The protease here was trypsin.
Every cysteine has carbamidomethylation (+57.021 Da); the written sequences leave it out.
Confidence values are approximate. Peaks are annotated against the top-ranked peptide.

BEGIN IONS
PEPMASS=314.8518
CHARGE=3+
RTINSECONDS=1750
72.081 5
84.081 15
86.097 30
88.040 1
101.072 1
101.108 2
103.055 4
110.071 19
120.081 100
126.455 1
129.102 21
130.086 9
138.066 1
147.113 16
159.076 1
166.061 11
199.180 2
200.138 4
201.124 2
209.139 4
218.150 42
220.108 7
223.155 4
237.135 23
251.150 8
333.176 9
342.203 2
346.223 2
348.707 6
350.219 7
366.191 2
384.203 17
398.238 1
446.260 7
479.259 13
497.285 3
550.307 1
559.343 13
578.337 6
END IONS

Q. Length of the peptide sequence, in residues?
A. 8 residues long.

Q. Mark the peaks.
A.
147.113	y1
218.150	y2
333.176	y3
446.260	y4
559.343	y5
348.707	y6++
398.238	y7++
384.203	b3
497.285	b4
129.102	y1-H2O
130.086	y1-NH3
200.138	y2-H2O
201.124	y2-NH3
366.191	b3-H2O
209.139	int VH-CO
223.155	int HL-CO
237.135	int VH
251.150	int HL
342.203	int LLD
350.219	int VHL
479.259	int HLLD
72.081	immonium V
84.081	immonium K-NH3
86.097	immonium L/I
88.040	immonium D
101.108	immonium K
110.071	immonium H
120.081	immonium F

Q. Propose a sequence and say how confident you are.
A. FVHLLDAK
Estimated confidence: 99%